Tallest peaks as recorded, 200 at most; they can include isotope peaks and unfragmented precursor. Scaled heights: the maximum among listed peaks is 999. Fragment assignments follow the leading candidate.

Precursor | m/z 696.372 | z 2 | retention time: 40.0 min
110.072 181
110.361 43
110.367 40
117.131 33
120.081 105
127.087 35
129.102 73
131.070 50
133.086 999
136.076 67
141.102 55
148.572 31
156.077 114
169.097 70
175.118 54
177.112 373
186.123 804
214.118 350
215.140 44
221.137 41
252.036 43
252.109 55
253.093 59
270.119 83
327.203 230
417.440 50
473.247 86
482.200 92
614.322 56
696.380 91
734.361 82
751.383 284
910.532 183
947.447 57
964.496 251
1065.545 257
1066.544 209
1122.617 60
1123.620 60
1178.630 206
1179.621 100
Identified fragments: 156.077 y1, 270.119 y2, 482.200 y4, 751.383 y6, 964.496 y8, 1065.545 y9, 1178.630 y10, 214.118 b2, 327.203 b3, 1122.617 b10, 252.109 y2-H2O, 253.093 y2-NH3, 734.361 y6-NH3, 186.123 a2, 215.140 internal LT, 110.072 imm. H, 1066.544 y9 isotope, 1123.620 b10 isotope
Putative peptide: NVLTNVLRPDNH (0.99)
Calculated monoisotopic mass: 1390.7317 Da
Explained intensity: 56%
Backbone bonds with an ion: 7 of 11
Source protein: Partitioning defective 6 homolog beta (PARD6B, Q9BYG5)
Residues: 114-125
Order taken from the database: N1-V2, N5-V6, L7-R8, P9-D10

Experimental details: Derived from Homo sapiens. Fragmentation method: HCD.